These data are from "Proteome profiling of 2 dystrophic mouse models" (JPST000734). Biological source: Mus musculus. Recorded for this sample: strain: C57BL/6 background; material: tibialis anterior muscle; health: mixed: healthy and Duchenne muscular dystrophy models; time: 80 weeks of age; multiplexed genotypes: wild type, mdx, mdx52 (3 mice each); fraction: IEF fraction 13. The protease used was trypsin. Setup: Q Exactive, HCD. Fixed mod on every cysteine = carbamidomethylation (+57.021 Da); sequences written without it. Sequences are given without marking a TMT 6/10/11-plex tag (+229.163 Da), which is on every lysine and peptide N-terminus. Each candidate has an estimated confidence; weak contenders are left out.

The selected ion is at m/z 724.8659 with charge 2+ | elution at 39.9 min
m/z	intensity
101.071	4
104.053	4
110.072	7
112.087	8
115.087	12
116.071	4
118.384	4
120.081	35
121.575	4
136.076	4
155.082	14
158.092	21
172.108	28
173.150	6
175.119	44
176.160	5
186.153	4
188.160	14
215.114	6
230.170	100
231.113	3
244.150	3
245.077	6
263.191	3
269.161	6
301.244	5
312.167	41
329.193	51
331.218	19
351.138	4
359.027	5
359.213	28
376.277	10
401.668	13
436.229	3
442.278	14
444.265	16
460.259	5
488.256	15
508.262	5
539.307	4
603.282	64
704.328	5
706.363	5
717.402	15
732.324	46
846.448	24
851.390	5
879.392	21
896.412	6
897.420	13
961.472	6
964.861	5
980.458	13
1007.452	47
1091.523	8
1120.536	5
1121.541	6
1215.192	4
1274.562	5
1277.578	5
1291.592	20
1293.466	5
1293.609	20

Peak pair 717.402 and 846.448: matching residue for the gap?
The residue mass of glutamate (E) is 129.043, which matches the gap of 129.046.

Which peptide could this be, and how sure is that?
EEDEFQIPGR, 0.99

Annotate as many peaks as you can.
101.071 is immonium Q; 112.087 is immonium R-NH3; 120.081 is immonium F; 155.082 is PG internal; 158.092 is y1-NH3; 175.119 is y1; 215.114 is y2-NH3; 230.170 is whole tag; 245.077 is ED internal; 312.167 is y3-NH3; 329.193 is y3; 331.218 is a1; 359.213 is b1; 442.278 is y4; 460.259 is a2; 488.256 is b2; 603.282 is b3; 704.328 is a4; 717.402 is y6; 732.324 is b4; 846.448 is y7; 879.392 is b5; 961.472 is y8; 1007.452 is b6; 1120.536 is b7; 1121.541 is b7 isotope

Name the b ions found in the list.
b1, b2, b3, b4, b5, b6 and b7.

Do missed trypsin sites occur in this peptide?
The peptide contains none.

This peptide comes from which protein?
Spartin (Spart, Q8R1X6), residues 342 to 351.

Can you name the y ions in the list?
y1, y3, y4, y6, y7 and y8.